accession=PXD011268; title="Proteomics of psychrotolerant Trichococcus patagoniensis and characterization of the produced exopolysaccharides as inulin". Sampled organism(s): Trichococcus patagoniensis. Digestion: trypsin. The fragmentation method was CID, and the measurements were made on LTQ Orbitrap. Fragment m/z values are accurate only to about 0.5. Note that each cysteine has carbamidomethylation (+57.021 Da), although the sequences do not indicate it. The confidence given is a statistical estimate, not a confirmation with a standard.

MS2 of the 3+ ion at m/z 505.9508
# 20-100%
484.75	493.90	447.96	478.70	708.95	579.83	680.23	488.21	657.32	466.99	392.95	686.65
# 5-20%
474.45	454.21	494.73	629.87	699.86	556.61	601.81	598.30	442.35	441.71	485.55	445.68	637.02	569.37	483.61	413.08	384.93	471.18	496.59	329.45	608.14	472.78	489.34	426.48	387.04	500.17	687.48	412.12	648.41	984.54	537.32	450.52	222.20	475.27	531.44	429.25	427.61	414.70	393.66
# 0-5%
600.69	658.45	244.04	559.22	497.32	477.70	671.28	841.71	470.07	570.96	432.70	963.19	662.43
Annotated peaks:
329.45: y6++
429.25: y4-NH3
454.21: y12+++
478.70: b9++
488.21: b5-H2O
489.34: b5-H2O M+1
556.61: y10++
629.87: y11++
657.32: y6
658.45: y6 M+1
680.23: y12++
699.86: y13-H2O++
708.95: y13++
Proposed peptide: VGTM[+15.9949]TPKKPNSALR (very strong, 99%)
Modifications: oxidation on M4; Formula: C64H114N20O20S; Calculated mass: 1514.8239 Da; Intensity explained: 28%; Bond coverage: 6 of 13; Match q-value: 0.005; Protein: Small ribosomal subunit protein uS12 (rpsL, A0A2T5IPA5); Precursor neutral mass: 1514.831 Da; Order not fixed by the main ion series: T5-K8, N10-R14